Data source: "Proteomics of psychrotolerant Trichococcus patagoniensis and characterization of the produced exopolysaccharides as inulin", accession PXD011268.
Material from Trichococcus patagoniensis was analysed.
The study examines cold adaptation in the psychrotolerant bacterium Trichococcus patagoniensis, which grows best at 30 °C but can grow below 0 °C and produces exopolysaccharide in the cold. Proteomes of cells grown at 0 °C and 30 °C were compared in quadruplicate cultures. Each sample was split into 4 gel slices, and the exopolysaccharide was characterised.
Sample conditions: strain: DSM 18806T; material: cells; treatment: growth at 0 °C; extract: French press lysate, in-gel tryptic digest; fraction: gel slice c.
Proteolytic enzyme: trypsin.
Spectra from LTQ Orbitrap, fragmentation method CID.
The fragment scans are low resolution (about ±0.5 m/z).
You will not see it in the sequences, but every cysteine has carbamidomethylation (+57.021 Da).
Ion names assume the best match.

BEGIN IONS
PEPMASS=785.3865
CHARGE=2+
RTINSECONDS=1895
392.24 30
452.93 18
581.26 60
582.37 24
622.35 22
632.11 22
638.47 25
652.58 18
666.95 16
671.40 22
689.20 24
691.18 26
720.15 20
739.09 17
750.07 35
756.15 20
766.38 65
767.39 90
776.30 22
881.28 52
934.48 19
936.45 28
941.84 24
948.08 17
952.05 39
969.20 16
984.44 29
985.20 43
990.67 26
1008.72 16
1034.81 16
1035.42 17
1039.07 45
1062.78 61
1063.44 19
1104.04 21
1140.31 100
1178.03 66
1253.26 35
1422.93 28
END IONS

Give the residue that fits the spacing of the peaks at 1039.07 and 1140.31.
The match is threonine (T): gap 101.24, residue mass 101.05.

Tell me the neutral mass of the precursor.
1568.758 Da = 2 × (m/z − 1.00728).

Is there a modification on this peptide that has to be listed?
No, there is none to report.

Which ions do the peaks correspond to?
1140.31 y11; 881.28 y8; 1039.07 y10; 952.05 y9; 1253.26 y12; 750.07 y7; 392.24 y4; 691.18 y13++; 689.20 b7; 776.30 parent-H2O++; 622.35 y6; 948.08 b9

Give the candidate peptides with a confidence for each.
TSQITSAMQMVSASK (0.99)

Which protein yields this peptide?
ATP synthase gamma chain (atpG, A0A2T5IN58), residues 18 to 32.